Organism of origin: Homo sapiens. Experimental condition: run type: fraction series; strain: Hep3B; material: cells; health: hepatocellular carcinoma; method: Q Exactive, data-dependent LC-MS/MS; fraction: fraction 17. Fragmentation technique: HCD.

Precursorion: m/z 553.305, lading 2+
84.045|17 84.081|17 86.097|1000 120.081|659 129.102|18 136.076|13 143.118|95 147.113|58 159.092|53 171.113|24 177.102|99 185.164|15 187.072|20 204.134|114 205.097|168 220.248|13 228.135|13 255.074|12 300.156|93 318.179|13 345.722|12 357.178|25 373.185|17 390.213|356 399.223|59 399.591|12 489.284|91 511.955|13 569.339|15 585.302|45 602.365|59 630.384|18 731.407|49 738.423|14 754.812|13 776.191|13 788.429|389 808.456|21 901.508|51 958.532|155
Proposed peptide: FGIGELVWGK
Estimated confidence: confident
Modified residues: none
Elemental formula: C54H80N12O13
Explained intensity: 94%
From protein: DNA (cytosine-5)-methyltransferase 3A (DNMT3A, Q9Y6K1)
Position in protein: 290-299
Stretches of unproven order: none
Identified fragments:
| m/z | ion |
|---|---|
| 84.045 | imm(E-H2O) |
| 84.081 | imm(K-NH3) |
| 86.097 | imm(L/I) |
| 120.081 | imm(F) |
| 129.102 | y1-H2O |
| 143.118 | internal-GI-CO |
| 147.113 | y1 |
| 159.092 | imm(W) |
| 171.113 | internal-GI |
| 177.102 | a2 |
| 187.072 | internal-GE |
| 204.134 | y2 |
| 205.097 | b2 |
| 228.135 | internal-GIG |
| 300.156 | internal-IGE |
| 318.179 | b3 |
| 357.178 | internal-GIGE |
| 373.185 | y3-NH3 |
| 390.213 | y3 |
| 399.223 | internal-GELV |
| 489.284 | y4 |
| 602.365 | y5 |
| 731.407 | y6 |
| 788.429 | y7 |
| 901.508 | y8 |
| 958.532 | y9 |